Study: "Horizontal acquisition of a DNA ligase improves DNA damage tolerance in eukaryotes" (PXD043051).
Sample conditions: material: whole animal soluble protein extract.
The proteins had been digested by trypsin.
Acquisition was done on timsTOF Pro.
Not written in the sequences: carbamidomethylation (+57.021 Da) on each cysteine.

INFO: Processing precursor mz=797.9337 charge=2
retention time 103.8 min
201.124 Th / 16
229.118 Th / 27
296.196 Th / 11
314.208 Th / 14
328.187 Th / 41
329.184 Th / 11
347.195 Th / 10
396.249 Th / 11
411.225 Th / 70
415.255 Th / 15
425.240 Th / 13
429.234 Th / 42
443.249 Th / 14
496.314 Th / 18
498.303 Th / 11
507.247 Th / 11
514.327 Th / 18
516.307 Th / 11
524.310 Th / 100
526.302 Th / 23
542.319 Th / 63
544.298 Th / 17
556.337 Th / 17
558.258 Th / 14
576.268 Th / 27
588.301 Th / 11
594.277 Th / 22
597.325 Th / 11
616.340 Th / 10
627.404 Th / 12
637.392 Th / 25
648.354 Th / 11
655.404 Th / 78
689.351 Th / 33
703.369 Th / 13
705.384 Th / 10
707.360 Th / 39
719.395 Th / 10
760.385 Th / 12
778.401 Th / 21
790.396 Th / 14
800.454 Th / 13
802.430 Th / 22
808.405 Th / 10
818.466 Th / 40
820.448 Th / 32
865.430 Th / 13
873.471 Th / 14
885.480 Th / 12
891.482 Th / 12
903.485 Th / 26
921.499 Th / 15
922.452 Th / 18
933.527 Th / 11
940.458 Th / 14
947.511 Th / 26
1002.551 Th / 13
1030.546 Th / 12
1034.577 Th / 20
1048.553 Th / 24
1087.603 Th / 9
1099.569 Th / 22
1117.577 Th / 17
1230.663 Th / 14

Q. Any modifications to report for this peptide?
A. Modifications to report: none.

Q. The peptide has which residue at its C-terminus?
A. That is glycine (G).

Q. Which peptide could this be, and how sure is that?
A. {"DLVTLLYETSLLASG": "99%"}

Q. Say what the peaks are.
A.
| m/z | ion |
|---|---|
| 201.124 | a2+ |
| 229.118 | b2+ |
| 296.196 | int(LVT-H2O) |
| 314.208 | int(LVT) |
| 328.187 | b3+ |
| 329.184 | y4-H2O+ |
| 347.195 | y4+ |
| 411.225 | b4-H2O+ |
| 415.255 | int(TSLL) |
| 429.234 | b4+ |
| 507.247 | int(LYET) |
| 514.327 | a5+ |
| 524.310 | b5-H2O+ |
| 542.319 | b5+ |
| 627.404 | a6+ |
| 637.392 | b6-H2O+ |
| 648.354 | y7+ |
| 655.404 | b6+ |
| 800.454 | b7-H2O+ |
| 818.466 | b7+ |
| 922.452 | y9-H2O+ |
| 940.458 | y9+ |
| 947.511 | b8+ |
| 1030.546 | b9-H2O+ |
| 1048.553 | b9+ |
| 1117.577 | b10-H2O+ |
| 1230.663 | b11-H2O+ |

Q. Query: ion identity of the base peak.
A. The identity of the m/z 524.310 peak is b5-H2O+: the first 5 residues (DLVTL), charge 1+ after loss of water.

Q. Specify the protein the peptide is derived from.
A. Hsp82 (B3G402), residues 655 to 669; number of other genes with the same peptide: 12.

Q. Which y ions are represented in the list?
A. y4, y7 and y9.